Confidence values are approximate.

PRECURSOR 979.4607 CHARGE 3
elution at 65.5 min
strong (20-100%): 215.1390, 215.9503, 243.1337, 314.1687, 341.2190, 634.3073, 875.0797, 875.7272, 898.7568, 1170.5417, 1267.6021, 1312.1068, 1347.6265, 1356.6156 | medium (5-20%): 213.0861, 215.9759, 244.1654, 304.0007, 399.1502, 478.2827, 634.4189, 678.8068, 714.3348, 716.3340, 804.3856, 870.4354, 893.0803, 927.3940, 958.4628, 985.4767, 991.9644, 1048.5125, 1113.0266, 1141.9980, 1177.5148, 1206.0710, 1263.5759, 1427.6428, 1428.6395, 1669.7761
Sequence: LEAPDADELPRAEFDPGQDTYQHPPK - firm
Chemical formula: C129H190N34O45 | Precursor mass error: -0.7 ppm | Matched intensity: 67% | Backbone bonds with an ion: 14 of 25 | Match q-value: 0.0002 | Source protein: Aconitate hydratase, mitochondrial (ACO2, P20004) | Protein positions: 524-549 | Organism: Bos taurus | Observed mass: 2935.360 Da
Assigned peaks: int PD at 213.09; a2 at 215.14; b2 at 243.13; y2 at 244.17; b3 at 314.17; y3 at 341.22; int PDAD at 399.15; y4 at 478.28; y11^2 at 634.31; int PRAEFD at 716.33; y7 at 870.44; y24^3 at 898.76; y8 at 985.48; y17^2 at 991.96; y18^2 at 1048.51; y19^2 at 1113.03; y10 at 1170.54; y21^2 at 1206.07; y22^2 at 1263.58; y11 at 1267.60; y23^2 at 1312.11; y24^2 at 1347.63; b15 at 1669.78

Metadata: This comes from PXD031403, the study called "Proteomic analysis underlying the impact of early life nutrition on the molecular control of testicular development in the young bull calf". Species: Bos taurus. Conditions of this sample: material: testes parenchyma. The protein sample was treated with trypsin for digestion. Note that the data were acquired on Q Exactive with HCD fragmentation.